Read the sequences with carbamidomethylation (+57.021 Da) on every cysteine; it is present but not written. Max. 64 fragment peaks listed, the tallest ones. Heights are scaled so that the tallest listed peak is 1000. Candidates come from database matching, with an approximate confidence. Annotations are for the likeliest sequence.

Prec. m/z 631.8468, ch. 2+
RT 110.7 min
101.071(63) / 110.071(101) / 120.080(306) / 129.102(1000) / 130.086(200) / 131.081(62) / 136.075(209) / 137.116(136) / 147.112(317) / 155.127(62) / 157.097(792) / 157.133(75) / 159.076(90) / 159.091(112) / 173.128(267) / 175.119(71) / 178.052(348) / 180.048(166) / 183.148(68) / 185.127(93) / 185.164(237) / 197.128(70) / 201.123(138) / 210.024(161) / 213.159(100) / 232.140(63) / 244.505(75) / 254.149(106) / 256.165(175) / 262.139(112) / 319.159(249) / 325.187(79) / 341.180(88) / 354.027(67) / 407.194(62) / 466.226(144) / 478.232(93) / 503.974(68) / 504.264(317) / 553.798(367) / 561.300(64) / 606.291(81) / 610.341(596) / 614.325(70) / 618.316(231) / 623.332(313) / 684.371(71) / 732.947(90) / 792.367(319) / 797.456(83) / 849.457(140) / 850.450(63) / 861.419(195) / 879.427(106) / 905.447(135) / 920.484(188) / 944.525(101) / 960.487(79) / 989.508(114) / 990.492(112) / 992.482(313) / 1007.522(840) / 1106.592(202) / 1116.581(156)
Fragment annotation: {"147.112": "y_1 +K", "262.139": "y_2 +D", "319.159": "y_3 +G", "466.226": "y_4 +F", "849.457": "y_7 +NRL", "920.484": "y_8 +A", "1007.522": "y_9 +S", "504.264": "y_9 2+", "1106.592": "y_10 +V", "553.798": "y_10 2+", "157.097": "b_1 +(carb)-L", "256.165": "b_2 +V", "684.371": "b_6", "797.456": "b_7 +L", "944.525": "b_8 +F", "1116.581": "b_10 +GD", "130.086": "y_1-NH3", "561.300": "y_5-H2O", "989.508": "y_9-H2O", "990.492": "y_9-NH3", "325.187": "b_3-H2O", "129.102": "a_1", "623.332": "p-NH3 2+", "131.081": "int SA-CO", "159.076": "int SA", "120.080": "F immonium"}
Best candidate: (carb)-LVSANRLFGDK
Confidence in the match: 99%
Also possible: -
Error: +0.9 ppm; Cleavages seen: 9 of 10

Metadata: The sample is from Homo sapiens. A method paper presenting a Bayesian model for differential expression in labelling-based quantitative proteomics, which analyses peptide-level ratios. These runs belong to a benchmark in which the UPS1 standard protein mixture was spiked in at different amounts, so the differential expression states are known. Experimental condition: material: UPS1 protein standard spike-in; dose: 600 fmol UPS1; method: Q Exactive shotgun LC-MS/MS. Digestion was done with trypsin. Fragmentation was done with HCD.